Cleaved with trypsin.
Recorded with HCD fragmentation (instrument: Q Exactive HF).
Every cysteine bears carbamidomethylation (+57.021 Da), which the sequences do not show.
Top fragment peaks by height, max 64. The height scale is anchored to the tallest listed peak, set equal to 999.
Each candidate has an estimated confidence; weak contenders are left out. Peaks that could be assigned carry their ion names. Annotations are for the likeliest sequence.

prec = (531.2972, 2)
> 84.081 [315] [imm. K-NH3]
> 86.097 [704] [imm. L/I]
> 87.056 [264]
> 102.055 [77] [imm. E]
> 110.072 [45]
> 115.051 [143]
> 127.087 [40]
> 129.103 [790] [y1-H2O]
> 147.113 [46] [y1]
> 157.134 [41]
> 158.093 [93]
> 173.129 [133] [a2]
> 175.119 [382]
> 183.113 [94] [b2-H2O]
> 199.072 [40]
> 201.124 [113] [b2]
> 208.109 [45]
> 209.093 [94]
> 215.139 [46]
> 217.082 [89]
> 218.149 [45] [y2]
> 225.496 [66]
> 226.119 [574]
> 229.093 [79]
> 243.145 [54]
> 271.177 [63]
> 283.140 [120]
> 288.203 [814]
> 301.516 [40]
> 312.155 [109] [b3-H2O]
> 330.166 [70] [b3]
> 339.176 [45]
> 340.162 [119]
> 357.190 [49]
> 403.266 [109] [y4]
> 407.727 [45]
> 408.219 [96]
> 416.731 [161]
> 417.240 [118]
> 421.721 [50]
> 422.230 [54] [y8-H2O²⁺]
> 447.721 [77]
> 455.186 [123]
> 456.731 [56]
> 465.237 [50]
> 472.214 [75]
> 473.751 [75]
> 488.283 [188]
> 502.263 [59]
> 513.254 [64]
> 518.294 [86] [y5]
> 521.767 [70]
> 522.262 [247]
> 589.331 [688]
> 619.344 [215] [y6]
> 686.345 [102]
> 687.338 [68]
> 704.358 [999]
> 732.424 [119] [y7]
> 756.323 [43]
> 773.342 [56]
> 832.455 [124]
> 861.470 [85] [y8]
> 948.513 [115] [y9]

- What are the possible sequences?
  ISELTN[Deamidated]GKAK
Conf.: confident, 98%

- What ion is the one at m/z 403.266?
  At m/z 403.266: y4, corresponding to the last 4 residues (GKAK), charge 1+.

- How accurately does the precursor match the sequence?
  The calculated m/z is 531.2955, so the error is +3.2 ppm.

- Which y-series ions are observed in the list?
  y1, y2, y4, y5, y6, y7, y8 and y9.

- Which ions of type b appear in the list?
  b2 and b3.